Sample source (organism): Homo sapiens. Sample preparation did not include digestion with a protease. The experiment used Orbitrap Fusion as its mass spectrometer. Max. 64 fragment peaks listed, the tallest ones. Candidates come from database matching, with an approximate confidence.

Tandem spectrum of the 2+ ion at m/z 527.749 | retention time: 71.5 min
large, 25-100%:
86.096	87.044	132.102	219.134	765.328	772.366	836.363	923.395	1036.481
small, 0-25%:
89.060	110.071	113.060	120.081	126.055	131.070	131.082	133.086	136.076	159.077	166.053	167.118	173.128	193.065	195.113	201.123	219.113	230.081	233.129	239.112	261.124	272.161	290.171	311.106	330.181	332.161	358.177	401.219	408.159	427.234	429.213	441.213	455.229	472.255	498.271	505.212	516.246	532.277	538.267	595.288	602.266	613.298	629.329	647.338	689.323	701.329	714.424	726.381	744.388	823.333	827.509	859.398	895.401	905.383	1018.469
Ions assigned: 132.102 is y1+ | 219.134 is y2+ | 290.171 is y3+ | 647.338 is y6+ | 744.388 is y7+ | 311.106 is b2+ | 408.159 is b3+ | 505.212 is b4+ | 602.266 is b5+ | 765.328 is b6+ | 836.363 is b7+ | 923.395 is b8+ | 201.123 is y2-H2O+ | 272.161 is y3-H2O+ | 532.277 is y5-H2O+ | 629.329 is y6-H2O+ | 726.381 is y7-H2O+ | 441.213 is b4-CH4SO+ | 538.267 is b5-CH4SO+ | 701.329 is b6-CH4SO+ | 772.366 is b7-CH4SO+ | 859.398 is b8-CH4SO+ | 905.383 is b8-H2O+ | 895.401 is a8+ | 131.082 is AS-CO internal | 159.077 is AS internal | 167.118 is PP-CO internal | 195.113 is PP internal | 233.129 is PY-CO internal | 261.124 is PY internal | 332.161 is PYA internal | 358.177 is PPY internal | 429.213 is PPYA internal | 455.229 is PPPY internal | 516.246 is PPYAS internal | 613.298 is PPPYAS internal | 86.096 is imm. L/I | 136.076 is imm. Y
Call: YM[Oxidation]PPPYASL
Confidence: 99%
Other possibilities: none
Share of listed intensity explained: 75%; Cleavages seen: 7 of 8; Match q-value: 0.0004; Source protein: E3 ubiquitin-protein ligase Arkadia (RNF111, Q6ZNA4); Position in protein: 645-653; Organism: Homo sapiens; Neutral mass: 1053.483 Da; Order not fixed by the main ion series: Y1-M2